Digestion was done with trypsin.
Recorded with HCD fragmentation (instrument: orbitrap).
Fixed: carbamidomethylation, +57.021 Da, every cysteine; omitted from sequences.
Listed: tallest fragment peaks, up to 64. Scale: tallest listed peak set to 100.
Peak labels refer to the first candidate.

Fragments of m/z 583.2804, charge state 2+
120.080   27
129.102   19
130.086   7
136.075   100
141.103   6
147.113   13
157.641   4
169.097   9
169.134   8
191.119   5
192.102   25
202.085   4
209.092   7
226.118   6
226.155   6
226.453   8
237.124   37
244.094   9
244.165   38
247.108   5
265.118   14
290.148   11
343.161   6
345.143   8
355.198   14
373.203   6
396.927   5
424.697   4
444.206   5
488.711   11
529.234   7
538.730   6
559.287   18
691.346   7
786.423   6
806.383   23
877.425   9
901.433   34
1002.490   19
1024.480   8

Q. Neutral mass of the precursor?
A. 1164.546 Da; that is (m/z − 1.00728) times 2.

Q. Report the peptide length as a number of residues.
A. A total of 9 residues.

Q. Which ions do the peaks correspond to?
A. {"y1": 147.113, "y2": 244.165, "y4": 559.287, "y7": 901.433, "y8": 1002.490, "b2": 265.118, "y1-H2O": 129.102, "y1-NH3": 130.086, "y2-H2O": 226.155, "y3-H2O": 355.198, "b2-H2O": 247.108, "a2": 237.124, "internal-DQ": 244.094, "internal-DQV": 343.161, "internal-TDQ": 345.143, "internal-TDQV": 444.206, "Imm-Y": 136.075}

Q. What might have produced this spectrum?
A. YTDQVWEPK, 99%

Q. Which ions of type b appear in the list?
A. b2.

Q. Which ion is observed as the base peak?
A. The ion Imm-Y accounts for m/z 136.075: the immonium ion of tyrosine.

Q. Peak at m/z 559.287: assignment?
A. The peak at m/z 559.287 is the ion y4, which here means the last 4 residues (WEPK), charge 1+.